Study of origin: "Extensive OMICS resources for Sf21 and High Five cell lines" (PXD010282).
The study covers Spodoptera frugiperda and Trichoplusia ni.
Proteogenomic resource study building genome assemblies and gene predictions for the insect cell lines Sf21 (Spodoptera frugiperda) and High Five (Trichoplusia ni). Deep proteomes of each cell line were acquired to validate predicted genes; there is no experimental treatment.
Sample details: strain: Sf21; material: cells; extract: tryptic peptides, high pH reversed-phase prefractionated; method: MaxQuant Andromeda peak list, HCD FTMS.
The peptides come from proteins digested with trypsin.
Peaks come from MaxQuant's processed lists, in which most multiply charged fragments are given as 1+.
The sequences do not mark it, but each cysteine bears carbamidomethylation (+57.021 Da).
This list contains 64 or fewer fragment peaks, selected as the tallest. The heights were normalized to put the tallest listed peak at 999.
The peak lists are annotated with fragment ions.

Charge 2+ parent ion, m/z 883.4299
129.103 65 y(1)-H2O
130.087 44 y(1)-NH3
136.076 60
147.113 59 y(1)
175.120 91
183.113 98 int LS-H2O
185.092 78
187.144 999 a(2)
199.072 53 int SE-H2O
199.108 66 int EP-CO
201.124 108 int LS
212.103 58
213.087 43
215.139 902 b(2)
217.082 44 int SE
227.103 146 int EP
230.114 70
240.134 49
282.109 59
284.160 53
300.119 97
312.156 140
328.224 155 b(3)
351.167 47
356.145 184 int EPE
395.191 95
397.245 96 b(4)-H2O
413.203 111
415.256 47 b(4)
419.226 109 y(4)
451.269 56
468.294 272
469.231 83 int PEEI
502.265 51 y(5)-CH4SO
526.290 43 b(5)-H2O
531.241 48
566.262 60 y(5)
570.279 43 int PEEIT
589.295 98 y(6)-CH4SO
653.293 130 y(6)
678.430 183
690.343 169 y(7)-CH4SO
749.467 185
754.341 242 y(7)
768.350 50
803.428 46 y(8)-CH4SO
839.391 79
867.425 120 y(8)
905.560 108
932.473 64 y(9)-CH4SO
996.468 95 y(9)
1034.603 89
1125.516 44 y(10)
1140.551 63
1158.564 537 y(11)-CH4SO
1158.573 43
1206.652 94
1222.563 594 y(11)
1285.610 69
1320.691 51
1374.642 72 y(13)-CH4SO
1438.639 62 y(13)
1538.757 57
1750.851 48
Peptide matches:
* TILSEPEEITSM(ox)SGQK, 99%
Mods: oxidation on M12; Formula: C73H124N18O30S; Calculated monoisotopic mass: 1764.8451 Da; Precursor error: +0.1 ppm; Order not shown by the fragments: T1-I2, S13-Q15